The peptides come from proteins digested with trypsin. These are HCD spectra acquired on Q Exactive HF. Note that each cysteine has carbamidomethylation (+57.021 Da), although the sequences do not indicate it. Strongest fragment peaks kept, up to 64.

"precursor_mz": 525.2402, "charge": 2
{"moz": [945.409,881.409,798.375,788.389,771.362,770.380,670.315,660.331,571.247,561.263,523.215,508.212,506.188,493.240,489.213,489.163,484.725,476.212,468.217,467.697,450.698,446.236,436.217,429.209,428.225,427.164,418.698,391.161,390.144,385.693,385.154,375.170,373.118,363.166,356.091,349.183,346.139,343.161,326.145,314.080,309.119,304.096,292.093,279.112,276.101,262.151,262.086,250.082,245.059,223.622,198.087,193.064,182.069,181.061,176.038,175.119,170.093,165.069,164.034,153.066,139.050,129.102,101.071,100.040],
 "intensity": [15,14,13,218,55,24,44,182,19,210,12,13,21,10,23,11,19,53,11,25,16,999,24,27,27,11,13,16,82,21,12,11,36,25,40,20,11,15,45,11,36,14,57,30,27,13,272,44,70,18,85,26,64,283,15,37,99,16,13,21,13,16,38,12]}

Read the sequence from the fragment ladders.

The precursor appears at m/z 525.2402 with charge 2+; its neutral mass is 1048.466 Da.

y ladder as read from the C-terminus, with water plus a proton (19.018) as the base:
y1 175.119: +156.101 = R
y2 262.151: +87.032 = S
y3 349.183: +87.032 = S
y4 446.236: +97.053 = P
y5 561.263: +115.027 = D
y6 660.331: +99.068 = V
y7 788.389: +128.058 = Q
Subtract the last y ion from the whole peptide (MH+): 261.08 = perhaps C(+57.02) + T, or M(+15.99) + N (order unknown)

b ladder (N-terminus first), start = proton (1.007):
b2 262.086: +261.079 = perhaps C(+57.02) + T, or M(+15.99) + N (order unknown)
b3 390.144: +128.058 = Q
b4 489.213: +99.069 = V

These singly charged ions give only part of the sequence: [261.079]QVDPSSR.

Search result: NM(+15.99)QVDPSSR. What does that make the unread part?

261.079 Da is NM(+15.99), whose residues add up to 261.078.
Its calculated mass is 1048.461 Da, and the precursor gives 1048.466.

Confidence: very high
Annotated peaks: 446.24 y4+, 262.09 b2+, 788.39 y7+, 561.26 y5+, 660.33 y6+, 198.09 b2-CH4SO+, 390.14 b3+, 245.06 b2-NH3+, 771.36 y7-NH3+, 326.15 b3-CH4SO+, 101.07 imm. Q, 175.12 y1+, 373.12 b3-NH3+, 276.10 M(+15.99)Q internal, 428.23 y4-H2O+, 429.21 y4-NH3+, 770.38 y7-H2O+, 436.22 y8-CH4SO++, 489.21 b4+, 385.69 y7-H2O++, 349.18 y3+, 223.62 y4++, 343.16 QVD internal, 262.15 y2+, 468.22 y8++, 375.17 M(+15.99)QV internal, 493.24 precursor-CH4SO++